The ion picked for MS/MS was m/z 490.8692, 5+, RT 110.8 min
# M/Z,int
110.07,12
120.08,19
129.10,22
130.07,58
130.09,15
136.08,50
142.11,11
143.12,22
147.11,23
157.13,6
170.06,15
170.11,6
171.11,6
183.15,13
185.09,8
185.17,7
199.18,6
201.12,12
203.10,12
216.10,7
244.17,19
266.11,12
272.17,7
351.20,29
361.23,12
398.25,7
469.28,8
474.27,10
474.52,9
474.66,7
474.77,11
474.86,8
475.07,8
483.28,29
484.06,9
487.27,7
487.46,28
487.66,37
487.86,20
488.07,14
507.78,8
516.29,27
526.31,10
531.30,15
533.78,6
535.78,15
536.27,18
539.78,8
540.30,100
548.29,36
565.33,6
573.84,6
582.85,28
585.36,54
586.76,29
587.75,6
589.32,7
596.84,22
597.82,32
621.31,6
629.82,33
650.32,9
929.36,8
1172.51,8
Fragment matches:
y1	147.11
y8^2	548.29
y9^2	629.82
b8^2	483.28
b9^2	540.30
b10^2	596.84
y1-18	129.10
y1-17	130.09
y8-64^2	516.29
y8-17^2	539.78
y9-64^2	597.82
y9-17^2	621.31
b6-18^2	361.23
b8-18^2	474.27
b8-17^2	474.77
b9-18^2	531.30
p-18^5	487.27
p-17^5	487.46
Imm-F	120.08
Imm-Y	136.08
p-17^5 13C	487.66
p-17^5 13C2	487.86
p-17^5 13C3	488.07
Assignment: EAIRRLPENLYNDRM(ox)FRIK (0.90)
Modified residues: oxidation on M15
Molecular formula: C107H176N34O30S
Precursor error: +3.4 ppm
Explained intensity: 51%
Backbone bonds with an ion: 5 of 18
Protein: Cytochrome b-c1 complex subunit 7 (UQCRB, P14927)
Position in protein: 46-64
Neutral mass: 2449.310 Da
Order taken from the database: E1-E8, N12-I18

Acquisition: Origin (species): Homo sapiens. Recorded for this sample: method: Q Exactive, LC-MS/MS. Peptides were generated by digestion with trypsin. MS2 fragmentation method: HCD.